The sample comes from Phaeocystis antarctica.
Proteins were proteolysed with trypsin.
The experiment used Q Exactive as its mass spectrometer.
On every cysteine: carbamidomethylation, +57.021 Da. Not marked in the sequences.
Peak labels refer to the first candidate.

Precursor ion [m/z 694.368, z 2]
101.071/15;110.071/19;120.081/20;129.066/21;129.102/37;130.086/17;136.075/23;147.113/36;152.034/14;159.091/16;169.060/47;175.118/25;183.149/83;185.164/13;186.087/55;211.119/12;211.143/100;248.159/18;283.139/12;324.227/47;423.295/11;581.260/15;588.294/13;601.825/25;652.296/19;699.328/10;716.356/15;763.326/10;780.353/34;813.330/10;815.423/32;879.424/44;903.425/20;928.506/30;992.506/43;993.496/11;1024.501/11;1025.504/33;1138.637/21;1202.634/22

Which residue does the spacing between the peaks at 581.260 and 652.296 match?
Observed 71.036, residue mass 71.037, matched to alanine (A).

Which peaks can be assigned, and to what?
mz,ion
147.113,y1 +K
581.260,y5
652.296,y6 +A
780.353,y7 +Q
879.424,y8 +V
992.506,y9 +L
1202.634,y11 +PL
601.825,y11++
186.087,b2 +GQ
283.139,b3 +P
129.102,y1-H2O
130.086,y1-NH3
588.294,y6-CH4SO
716.356,y7-CH4SO
763.326,y7-NH3
815.423,y8-CH4SO
928.506,y9-CH4SO
1138.637,y11-CH4SO
169.060,b2-NH3
324.227,int PLL
423.295,int PLLV
101.071,immonium Q

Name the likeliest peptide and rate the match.
GQPLLVQASM[+15.9949]AEK
Probability: 0.99